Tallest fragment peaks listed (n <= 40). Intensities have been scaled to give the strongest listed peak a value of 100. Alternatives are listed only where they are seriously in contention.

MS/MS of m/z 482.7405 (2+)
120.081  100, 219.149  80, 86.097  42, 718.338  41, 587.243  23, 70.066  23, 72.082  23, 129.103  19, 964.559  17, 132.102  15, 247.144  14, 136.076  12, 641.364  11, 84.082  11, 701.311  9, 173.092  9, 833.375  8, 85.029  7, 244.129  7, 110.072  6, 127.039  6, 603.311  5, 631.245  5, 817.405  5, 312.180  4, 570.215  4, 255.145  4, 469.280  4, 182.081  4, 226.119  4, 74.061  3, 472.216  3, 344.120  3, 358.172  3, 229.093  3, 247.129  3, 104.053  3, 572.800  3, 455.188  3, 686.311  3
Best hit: FVDKNNDL (secure)
PTMs: none
Theoretical neutral mass: 963.4662 Da
Intensity explained: 61%
Bonds covered: 5 of 7
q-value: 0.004
Protein match: Unconventional myosin-Ib (MYO1B, O43795)
Residues the ladder does not order: K4-N6
Assignments: 120.08 imm F, 219.15 a(2), 86.10 imm L/I, 72.08 imm V, 132.10 y(1), 247.14 b(2), 84.08 imm K-NH3, 701.31 y(6)-NH3, 833.38 b(7), 244.13 internal DK, 603.31 y(5), 817.41 y(7), 472.22 internal DKNN, 344.12 internal NND, 358.17 internal DKN, 229.09 internal NN, 247.13 y(2)

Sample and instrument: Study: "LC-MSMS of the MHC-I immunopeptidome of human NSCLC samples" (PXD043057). The sample was prepared from Homo sapiens. Sample conditions: material: lung tumor tissue; clinical group: non-small cell lung carcinoma; extract: MHC class I immunoprecipitation (W6/32), eluted peptides. Data were acquired on peptides that had not been treated with a protease. The data come from orbitrap.